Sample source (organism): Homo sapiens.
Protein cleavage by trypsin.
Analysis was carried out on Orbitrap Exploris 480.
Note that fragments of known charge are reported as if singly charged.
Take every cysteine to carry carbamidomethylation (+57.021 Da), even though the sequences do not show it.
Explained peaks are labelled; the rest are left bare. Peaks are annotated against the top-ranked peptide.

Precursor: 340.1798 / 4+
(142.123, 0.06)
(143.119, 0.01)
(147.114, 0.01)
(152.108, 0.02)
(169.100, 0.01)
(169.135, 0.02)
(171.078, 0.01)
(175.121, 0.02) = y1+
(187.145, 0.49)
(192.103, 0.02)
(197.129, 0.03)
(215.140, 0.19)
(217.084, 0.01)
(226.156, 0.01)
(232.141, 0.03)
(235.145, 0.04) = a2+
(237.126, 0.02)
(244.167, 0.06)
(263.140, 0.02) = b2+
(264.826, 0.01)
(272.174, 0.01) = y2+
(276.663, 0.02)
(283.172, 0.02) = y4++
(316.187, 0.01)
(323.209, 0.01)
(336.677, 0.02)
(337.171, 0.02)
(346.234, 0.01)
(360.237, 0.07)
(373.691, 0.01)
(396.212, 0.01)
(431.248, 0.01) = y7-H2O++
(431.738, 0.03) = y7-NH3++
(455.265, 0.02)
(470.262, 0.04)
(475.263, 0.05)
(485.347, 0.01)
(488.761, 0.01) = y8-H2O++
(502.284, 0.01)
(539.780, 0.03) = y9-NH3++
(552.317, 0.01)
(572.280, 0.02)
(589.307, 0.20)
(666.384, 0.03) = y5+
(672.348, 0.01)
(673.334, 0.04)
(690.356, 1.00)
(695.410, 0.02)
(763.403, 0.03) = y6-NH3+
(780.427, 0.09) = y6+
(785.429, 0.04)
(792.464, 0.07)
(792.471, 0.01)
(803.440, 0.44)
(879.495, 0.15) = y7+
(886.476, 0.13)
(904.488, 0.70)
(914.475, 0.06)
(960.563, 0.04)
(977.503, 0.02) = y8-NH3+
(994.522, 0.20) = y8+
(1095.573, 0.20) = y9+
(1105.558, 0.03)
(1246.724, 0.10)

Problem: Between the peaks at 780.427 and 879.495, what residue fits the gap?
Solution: The gap is 99.068, which matches valine (V), residue mass 99.068.

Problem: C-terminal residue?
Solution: Arginine (R)

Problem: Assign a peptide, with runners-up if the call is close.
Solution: VYTDVNTHRPR 99%

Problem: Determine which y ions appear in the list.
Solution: y1, y2, y4, y5, y6, y7, y8 and y9.

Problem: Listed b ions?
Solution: b2.